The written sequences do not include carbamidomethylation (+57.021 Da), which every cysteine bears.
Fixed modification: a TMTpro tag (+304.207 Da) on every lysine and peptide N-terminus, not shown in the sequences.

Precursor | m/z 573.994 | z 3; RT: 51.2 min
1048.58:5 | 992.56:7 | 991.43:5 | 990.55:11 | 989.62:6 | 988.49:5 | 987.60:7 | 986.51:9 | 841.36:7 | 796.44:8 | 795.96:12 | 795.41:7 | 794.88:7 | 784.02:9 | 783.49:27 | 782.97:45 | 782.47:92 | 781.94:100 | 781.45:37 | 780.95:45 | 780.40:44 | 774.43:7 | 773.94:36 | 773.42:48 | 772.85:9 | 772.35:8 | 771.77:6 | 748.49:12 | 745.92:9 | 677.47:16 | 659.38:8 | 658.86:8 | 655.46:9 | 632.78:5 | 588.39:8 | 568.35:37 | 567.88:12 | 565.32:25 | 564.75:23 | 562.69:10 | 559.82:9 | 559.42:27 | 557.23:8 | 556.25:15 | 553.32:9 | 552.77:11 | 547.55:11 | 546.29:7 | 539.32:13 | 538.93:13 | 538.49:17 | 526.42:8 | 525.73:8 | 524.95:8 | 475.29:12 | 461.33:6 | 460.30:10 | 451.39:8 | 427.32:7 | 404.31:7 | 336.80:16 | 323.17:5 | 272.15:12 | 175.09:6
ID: VTTAANGEEVLRR
Certainty: confident
Mods: only the fixed ones; Calculated mass: 1718.9600 Da; Matched intensity: 22%; Bond coverage: 7 of 12; Organism: Streptomyces formicae; Precursor neutral mass: 1718.960 Da; Stretches of unproven order: T2-A4, N6-G7, V10-R12
Peak annotations:
1048.58:5 b8 | 992.56:7 ? | 991.43:5 ? | 990.55:11 ? | 989.62:6 ? | 988.49:5 ? | 987.60:7 ? | 986.51:9 ? | 841.36:7 y7-NH3 | 796.44:8 ? | 795.96:12 ? | 795.41:7 ? | 794.88:7 ? | 784.02:9 ? | 783.49:27 ? | 782.97:45 ? | 782.47:92 ? | 781.94:100 ? | 781.45:37 ? | 780.95:45 ? | 780.40:44 ? | 774.43:7 ? | 773.94:36 ? | 773.42:48 b12(2+) | 772.85:9 ? | 772.35:8 ? | 771.77:6 ? | 748.49:12 b5 | 745.92:9 ? | 677.47:16 b4 | 659.38:8 ? | 658.86:8 y12(2+) | 655.46:9 y5-NH3 | 632.78:5 ? | 588.39:8 b3-H2O | 568.35:37 precursor-H2O(3+) | 567.88:12 ? | 565.32:25 ? | 564.75:23 ? | 562.69:10 ? | 559.82:9 ? | 559.42:27 ? | 557.23:8 ? | 556.25:15 ? | 553.32:9 ? | 552.77:11 ? | 547.55:11 ? | 546.29:7 ? | 539.32:13 ? | 538.93:13 ? | 538.49:17 ? | 526.42:8 y4-NH3 | 525.73:8 ? | 524.95:8 b8(2+) | 475.29:12 ? | 461.33:6 ? | 460.30:10 b7(2+) | 451.39:8 b7-H2O(2+) | 427.32:7 y3-NH3 | 404.31:7 b1 | 336.80:16 y5(2+) | 323.17:5 ? | 272.15:12 y4(2+) | 175.09:6 y1

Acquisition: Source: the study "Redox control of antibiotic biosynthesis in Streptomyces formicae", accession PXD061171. Taxon: Streptomyces formicae. Sample conditions: material: whole-cell biomass; medium: SFM agar; time: 5 days growth. The protein sample was treated with trypsin for digestion. MS/MS on Orbitrap Eclipse, fragmentation by CID. Fragments were measured at unit resolution, so match them within 0.5 m/z.